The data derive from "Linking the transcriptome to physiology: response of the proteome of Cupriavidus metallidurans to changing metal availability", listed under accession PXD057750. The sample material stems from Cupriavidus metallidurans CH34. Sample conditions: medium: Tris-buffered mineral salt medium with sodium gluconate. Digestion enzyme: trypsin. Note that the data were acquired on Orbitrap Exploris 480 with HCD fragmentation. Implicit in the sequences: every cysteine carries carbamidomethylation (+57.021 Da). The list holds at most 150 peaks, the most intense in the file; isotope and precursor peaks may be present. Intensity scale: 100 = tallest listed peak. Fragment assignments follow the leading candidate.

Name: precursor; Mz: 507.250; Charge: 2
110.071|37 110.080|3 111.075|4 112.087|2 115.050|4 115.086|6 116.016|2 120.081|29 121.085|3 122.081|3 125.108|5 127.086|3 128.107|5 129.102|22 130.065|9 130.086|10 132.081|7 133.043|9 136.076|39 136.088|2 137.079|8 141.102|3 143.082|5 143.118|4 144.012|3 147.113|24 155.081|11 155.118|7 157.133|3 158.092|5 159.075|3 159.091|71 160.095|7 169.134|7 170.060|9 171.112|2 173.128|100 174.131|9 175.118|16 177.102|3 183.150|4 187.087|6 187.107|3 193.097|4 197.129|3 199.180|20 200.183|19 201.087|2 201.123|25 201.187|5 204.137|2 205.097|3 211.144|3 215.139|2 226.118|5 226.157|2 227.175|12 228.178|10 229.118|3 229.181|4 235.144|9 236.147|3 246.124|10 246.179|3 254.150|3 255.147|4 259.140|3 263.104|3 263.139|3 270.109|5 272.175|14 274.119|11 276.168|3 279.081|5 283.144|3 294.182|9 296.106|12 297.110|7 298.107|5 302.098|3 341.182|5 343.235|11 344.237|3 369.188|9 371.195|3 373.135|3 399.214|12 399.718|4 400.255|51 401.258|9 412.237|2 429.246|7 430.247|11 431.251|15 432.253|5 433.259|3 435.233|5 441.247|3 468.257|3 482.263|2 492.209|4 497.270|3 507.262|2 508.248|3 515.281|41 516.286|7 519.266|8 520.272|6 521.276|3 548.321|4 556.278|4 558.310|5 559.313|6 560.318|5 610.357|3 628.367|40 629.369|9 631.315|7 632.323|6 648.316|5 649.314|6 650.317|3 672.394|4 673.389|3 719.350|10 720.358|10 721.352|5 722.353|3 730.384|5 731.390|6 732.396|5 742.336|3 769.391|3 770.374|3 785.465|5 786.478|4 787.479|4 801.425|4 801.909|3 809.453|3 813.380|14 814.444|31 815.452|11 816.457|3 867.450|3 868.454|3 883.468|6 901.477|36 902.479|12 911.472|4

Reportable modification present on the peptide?
The answer is no.

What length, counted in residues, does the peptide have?
9 residues.

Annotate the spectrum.
imm F at 120.08 | imm F 13C at 121.09 | y1-H2O+ at 129.10 | y1-NH3+ at 130.09 | y1+ at 147.11 | a2+ at 173.13 | a2+ 13C at 174.13 | b2+ at 201.12 | b3-H2O+ at 254.15 | y2-H2O+ at 276.17 | y2+ at 294.18 | internal ADD at 302.10 | internal IAAD at 371.20 | internal AADD at 373.14 | y3+ at 441.25 | y4+ at 556.28 | y6+ at 742.34 | y7+ at 813.38

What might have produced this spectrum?
- SIAADDFFK 99%
Probable co-eluting peptide: LSWIDGPVK (2+, m/z 507.78): y2+ at 246.18 | y3+ at 343.24 | y4+ at 400.26 | y5+ at 515.28 | y6+ at 628.37 | b7+ at 769.39 | y7+ at 814.44 | b8+ at 868.45 | y8+ at 901.48